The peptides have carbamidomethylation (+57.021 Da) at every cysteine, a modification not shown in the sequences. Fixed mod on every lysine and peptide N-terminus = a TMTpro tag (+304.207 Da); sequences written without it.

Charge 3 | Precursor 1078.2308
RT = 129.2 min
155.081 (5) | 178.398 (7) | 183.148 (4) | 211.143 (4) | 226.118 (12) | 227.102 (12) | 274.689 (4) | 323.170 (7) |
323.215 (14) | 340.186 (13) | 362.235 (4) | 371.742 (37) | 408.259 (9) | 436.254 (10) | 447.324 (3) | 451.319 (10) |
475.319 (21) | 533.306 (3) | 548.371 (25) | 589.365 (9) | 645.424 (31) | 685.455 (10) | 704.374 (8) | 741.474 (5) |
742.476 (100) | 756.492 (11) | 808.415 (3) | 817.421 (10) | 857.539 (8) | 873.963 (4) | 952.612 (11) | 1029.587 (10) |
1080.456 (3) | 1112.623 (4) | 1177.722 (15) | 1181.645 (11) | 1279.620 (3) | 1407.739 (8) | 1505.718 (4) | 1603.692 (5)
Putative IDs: {"GIPLATGDT[+79.9663]S[+79.9663]PEPELLPGAPLPPPK": "99%"}
Modified residues: phosphorylation on T9 and phosphorylation on S10; Molecular formula: C129[13C]14H234N28[15N]4O47P2; Precursor mass error: -0.8 ppm; Matched intensity: 86%; Backbone bonds with an ion: 13 of 24; Protein match: Eukaryotic translation initiation factor 3 subunit G (EIF3G, O75821); Protein positions: 33-57; Observed mass: 3231.671 Da; Residues the ladder does not order: P3-L4, G7-D8, T9-E12, P13-L16, P17-A19, P20-L21
Annotated peaks:
742.48  y4
371.74  y4^2
645.42  y3
548.37  y2
475.32  b2
1177.72  y9
323.22  y3^2
340.19  int. PEL
227.10  int. PE
226.12  int. PGA
952.61  y6
756.49  b5
685.46  b4
436.25  int. PGAPL
451.32  y1
1029.59  b8
589.37  y9^2
857.54  b6
323.17  int. PGAP
1603.69  b12
155.08  int. PG
211.14  int. IP
1505.72  b12-H3PO4
1112.62  b9-H3PO4
274.69  y2^2
183.15  int. IP-CO
362.24  b1
1279.62  b10-H3PO4
533.31  int. PGAPLP
447.32  a2

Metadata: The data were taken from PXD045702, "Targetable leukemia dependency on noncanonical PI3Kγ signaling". Sample: Homo sapiens. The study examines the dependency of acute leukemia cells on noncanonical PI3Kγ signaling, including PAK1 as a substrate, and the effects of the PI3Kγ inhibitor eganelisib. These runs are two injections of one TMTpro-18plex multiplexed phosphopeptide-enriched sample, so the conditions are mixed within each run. Recorded for this sample: extract: phosphopeptide enrichment (Fe-NTA). Digestion protease: trypsin. Fragmentation: HCD; instrument: Orbitrap Fusion Lumos.